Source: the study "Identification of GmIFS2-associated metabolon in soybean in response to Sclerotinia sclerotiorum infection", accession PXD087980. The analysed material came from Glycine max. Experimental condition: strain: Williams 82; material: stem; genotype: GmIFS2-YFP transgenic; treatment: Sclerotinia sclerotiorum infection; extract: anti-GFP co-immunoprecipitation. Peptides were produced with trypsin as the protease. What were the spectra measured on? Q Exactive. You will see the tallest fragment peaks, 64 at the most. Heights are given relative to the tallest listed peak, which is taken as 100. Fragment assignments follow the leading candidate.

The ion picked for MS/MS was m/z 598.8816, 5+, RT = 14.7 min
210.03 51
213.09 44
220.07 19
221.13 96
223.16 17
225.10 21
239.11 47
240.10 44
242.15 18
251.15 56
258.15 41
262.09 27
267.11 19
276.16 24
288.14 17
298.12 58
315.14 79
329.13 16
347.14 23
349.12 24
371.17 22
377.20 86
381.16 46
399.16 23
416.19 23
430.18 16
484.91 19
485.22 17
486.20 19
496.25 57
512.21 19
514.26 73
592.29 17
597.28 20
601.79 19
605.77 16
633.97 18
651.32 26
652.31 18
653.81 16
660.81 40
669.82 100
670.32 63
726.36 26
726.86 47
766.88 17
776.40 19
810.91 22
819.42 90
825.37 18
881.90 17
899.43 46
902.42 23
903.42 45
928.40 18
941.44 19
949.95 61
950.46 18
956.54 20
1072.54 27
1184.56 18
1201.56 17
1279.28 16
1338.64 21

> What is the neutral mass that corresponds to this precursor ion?
Neutral mass: 2989.372 Da; formula: (m/z − 1.00728) × 5.

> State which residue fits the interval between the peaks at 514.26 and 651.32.
Between the peaks lies a gap of 137.06, matching histidine (H), for which the residue mass is 137.06.

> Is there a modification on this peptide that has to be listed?
Yes, this peptide has carbamidomethylation on C11.

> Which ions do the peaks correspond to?
276.16 -> y2, 377.20 -> y3, 514.26 -> y4, 651.32 -> y5, 902.42 -> y7, 1072.54 -> y9, 1201.56 -> y10, 1338.64 -> y11, 669.82 -> y11++, 726.36 -> y12++, 819.42 -> y14++, 899.43 -> y15++, 949.95 -> y16++, 258.15 -> y2-H2O, 496.25 -> y4-H2O, 1184.56 -> y10-NH3, 592.29 -> y10-H2O++, 660.81 -> y11-H2O++, 766.88 -> y13-H2O++, 810.91 -> y14-NH3++, 941.44 -> y16-NH3++, 213.09 -> b2-H2O, 399.16 -> b3-H2O, 223.16 -> internal-LH-CO, 239.11 -> internal-HT, 251.15 -> internal-LH, 262.09 -> internal-TC(cam), 267.11 -> internal-HE, 288.14 -> internal-TW, 315.14 -> internal-WQ, 329.13 -> internal-C(cam)SV-H2O, 347.14 -> internal-C(cam)SV, 349.12 -> internal-TC(cam)S, 416.19 -> internal-TWQ

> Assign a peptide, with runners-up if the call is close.
ETWQQGNTFTC(cam)SVLHEGLHNHHTEK 99%

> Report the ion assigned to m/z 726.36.
Peak m/z 726.36 -> y12++: the last 12 residues (LHEGLHNHHTEK), charge 2+.